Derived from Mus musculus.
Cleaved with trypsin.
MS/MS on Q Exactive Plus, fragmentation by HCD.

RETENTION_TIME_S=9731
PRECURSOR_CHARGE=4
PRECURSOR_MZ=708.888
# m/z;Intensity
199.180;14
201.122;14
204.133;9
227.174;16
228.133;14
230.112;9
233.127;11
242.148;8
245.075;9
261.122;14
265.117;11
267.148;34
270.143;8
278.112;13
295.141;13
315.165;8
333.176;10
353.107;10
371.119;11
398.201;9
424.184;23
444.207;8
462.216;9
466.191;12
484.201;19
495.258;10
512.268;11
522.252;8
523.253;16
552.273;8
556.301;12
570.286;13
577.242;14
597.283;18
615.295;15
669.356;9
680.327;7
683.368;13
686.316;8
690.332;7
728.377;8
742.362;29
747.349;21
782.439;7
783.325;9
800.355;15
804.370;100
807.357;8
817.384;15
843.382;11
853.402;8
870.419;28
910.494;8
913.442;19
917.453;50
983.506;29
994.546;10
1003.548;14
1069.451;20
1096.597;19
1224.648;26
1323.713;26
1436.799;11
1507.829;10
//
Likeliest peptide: EDGSIIIVPATQTAIVQLLQGEHMLR 99%
PTMs: none; Chemical formula: C124H210N34O39S; Calculated mass: 2831.5215 Da; Intensity explained: 35%; Source protein: WD repeat-containing protein 7 (Wdr7, Q920I9); Position in protein: 426-451; Species: Mus musculus; Residues whose order the peaks leave open: E1-D2, G3-I6, P9-T11, V16-L18, G21-E22, H23-R26
Fragment ions:
b2 245.075
y4-NH3²⁺ 270.143
b4-H2O 371.119
internal-PATQ 398.201
b5-H2O 484.201
y4 556.301
internal-PATQTA 570.286
b6-H2O 597.283
b6 615.295
y18³⁺ 669.356
b7 728.377
y6 742.362
y7-NH3 853.402
y7 870.419
y16-H2O²⁺ 910.494
y8 983.506
y18-H2O²⁺ 994.546
y18²⁺ 1003.548
b11 1096.597
b12 1224.648
y11 1323.713
y12 1436.799
y13 1507.829